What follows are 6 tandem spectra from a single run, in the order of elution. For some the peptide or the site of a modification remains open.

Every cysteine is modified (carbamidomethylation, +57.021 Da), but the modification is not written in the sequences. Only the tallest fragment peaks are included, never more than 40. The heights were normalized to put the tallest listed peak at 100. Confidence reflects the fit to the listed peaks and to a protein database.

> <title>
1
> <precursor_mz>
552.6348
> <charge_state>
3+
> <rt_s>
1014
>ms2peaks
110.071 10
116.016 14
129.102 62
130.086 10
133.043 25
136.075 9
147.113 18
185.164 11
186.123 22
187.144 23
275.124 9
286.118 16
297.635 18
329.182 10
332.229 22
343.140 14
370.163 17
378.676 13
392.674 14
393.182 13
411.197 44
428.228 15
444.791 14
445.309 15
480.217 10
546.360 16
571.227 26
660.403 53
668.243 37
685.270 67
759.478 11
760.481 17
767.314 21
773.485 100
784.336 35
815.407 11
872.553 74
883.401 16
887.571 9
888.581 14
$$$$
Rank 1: KN[-17.0265]GGACNVVINTLGKK
How sure: 60%
Other contenders: KNGGACN[-17.0265]VVINTLGKK (confidence 10%)
Peak assignments (first sequence):
147.113: y1
332.229: y3
445.309: y4
546.360: y5
660.403: y6
773.485: y7
872.553: y8
411.197: b5
571.227: b6
286.118: b6++
685.270: b7
343.140: b7++
784.336: b8
392.674: b8++
883.401: b9
129.102: y1-H2O
130.086: y1-NH3
668.243: b7-NH3
767.314: b8-NH3
186.123: int GK
329.182: int INT
133.043: C(cam) immonium

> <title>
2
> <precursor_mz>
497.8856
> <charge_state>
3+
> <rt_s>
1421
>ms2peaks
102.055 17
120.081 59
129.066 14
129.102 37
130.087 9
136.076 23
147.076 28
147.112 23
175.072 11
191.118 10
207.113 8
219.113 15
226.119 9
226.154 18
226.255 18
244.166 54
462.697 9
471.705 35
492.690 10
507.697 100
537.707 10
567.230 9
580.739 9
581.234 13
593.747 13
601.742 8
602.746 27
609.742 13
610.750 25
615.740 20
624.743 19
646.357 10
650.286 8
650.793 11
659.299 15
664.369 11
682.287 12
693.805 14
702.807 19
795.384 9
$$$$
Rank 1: SSLICQATDFSPK with a calcium ion in place of two protons (+37.947 Da); the site is not settled
How sure: 40%
Peak assignments:
147.112: y1
244.166: y2
602.746: y10++
659.299: y11++
702.807: y12++
175.072: b2
129.102: y1-H2O
130.087: y1-NH3
226.154: y2-H2O
537.707: y9-NH3++
593.747: y10-H2O++
650.286: y11-H2O++
650.793: y11-NH3++
693.805: y12-H2O++
147.076: a2
120.081: F immonium

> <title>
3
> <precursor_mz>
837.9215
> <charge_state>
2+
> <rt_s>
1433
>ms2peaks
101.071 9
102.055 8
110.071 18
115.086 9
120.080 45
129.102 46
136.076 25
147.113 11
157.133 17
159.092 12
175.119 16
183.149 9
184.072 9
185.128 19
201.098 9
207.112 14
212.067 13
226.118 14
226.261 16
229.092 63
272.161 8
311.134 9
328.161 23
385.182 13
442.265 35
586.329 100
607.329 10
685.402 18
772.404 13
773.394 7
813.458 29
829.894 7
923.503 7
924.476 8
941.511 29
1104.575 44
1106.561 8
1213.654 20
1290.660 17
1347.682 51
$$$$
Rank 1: GNGVGWYQQVPGSGLR
How sure: 98%
Modifications: none
Mass error: +0.6 ppm
Residues the ladder does not order: G1-G3, P11-L15
Peak assignments:
175.119: y1
586.329: y6
685.402: y7
813.458: y8
941.511: y9
1104.575: y10
1290.660: y11
1347.682: y12
229.092: b3
328.161: b4
385.182: b5
923.503: y9-H2O
924.476: y9-NH3
212.067: b3-NH3
311.134: b4-NH3
201.098: a3
101.071: Q immonium
136.076: Y immonium
159.092: W immonium

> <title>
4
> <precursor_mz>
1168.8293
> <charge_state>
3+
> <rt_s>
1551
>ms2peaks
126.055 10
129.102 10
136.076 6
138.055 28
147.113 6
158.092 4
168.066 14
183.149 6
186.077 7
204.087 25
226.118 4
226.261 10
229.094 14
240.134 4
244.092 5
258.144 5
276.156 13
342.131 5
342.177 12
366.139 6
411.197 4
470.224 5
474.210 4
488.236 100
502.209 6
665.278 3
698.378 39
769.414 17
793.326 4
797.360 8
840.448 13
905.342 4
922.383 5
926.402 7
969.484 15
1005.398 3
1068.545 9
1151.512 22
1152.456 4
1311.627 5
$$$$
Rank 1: NNLCYQETYGQETETDDMNEVEAAPIPDEK with an M+1 precursor
How sure: 98%
Modifications: only the fixed ones
Residues the ladder does not order: T8-M18, N19-E20, P25-I26, P27-D28
Peak assignments:
147.113: y1
276.156: y2
488.236: y4
698.378: y6
769.414: y7
840.448: y8
969.484: y9
1068.545: y10
1311.627: y12
229.094: b2
342.177: b3
502.209: b4
665.278: b5
793.326: b6
922.383: b7
129.102: y1-H2O
258.144: y2-H2O
470.224: y4-H2O
905.342: b7-NH3
1005.398: b8-H2O
240.134: int AAP
244.092: int NE
342.131: int PDE
136.076: Y immonium

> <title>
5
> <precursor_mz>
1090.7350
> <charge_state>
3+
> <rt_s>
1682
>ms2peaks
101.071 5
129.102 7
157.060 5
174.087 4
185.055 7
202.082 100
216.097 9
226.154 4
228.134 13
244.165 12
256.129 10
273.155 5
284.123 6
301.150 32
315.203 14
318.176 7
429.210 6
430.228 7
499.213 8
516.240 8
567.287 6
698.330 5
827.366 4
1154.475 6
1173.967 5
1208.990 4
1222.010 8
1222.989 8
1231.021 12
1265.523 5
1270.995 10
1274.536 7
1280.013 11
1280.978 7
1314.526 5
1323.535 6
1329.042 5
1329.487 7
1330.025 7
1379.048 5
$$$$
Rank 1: SNVQSPDATEEDFT[+79.9663]S[+79.9663]HIES[+79.9663]EEMHDAPK
How sure: 35%
Other contenders: SNVQSPDAT[+79.9663]EEDFTS[+79.9663]HIES[+79.9663]EEMHDAPK (confidence 30%); SNVQSPDAT[+79.9663]EEDFT[+79.9663]SHIES[+79.9663]EEMHDAPK (confidence 10%)
Peak assignments (first sequence):
244.165: y2
315.203: y3
430.228: y4
567.287: y5
698.330: y6
827.366: y7
202.082: b2
301.150: b3
429.210: b4
516.240: b5
129.102: y1-H2O
226.154: y2-H2O
1154.475: y10-H3PO4
185.055: b2-NH3
284.123: b3-NH3
499.213: b5-NH3
174.087: a2
273.155: a3
216.097: int QS
228.134: int VQ
101.071: Q immonium

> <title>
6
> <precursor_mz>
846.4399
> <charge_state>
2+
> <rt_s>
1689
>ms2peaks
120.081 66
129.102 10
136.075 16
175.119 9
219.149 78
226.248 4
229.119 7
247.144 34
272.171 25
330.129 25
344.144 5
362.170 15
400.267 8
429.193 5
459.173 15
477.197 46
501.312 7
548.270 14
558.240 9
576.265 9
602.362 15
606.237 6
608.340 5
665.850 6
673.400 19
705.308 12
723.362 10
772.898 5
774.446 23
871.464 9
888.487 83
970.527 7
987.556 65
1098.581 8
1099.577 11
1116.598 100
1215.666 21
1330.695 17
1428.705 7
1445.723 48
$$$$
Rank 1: FVDDVEVNTATTKPR
How sure: 90%
Modifications: none
Mass error: +7.5 ppm
Residues the ladder does not order: none
Peak assignments:
175.119: y1
272.171: y2
400.267: y3
501.312: y4
602.362: y5
673.400: y6
774.446: y7
888.487: y8
987.556: y9
1116.598: y10
1215.666: y11
608.340: y11++
1330.695: y12
665.850: y12++
1445.723: y13
723.362: y13++
772.898: y14++
247.144: b2
362.170: b3
477.197: b4
576.265: b5
705.308: b6
871.464: y8-NH3
970.527: y9-NH3
1098.581: y10-H2O
1099.577: y10-NH3
1428.705: y13-NH3
219.149: a2
548.270: a5
229.119: int VE
330.129: int VDD
344.144: int DVE
459.173: int DDVE
120.081: F immonium

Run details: Proteolysis was carried out with trypsin. The experiment used Orbitrap Exploris 480 as its mass spectrometer.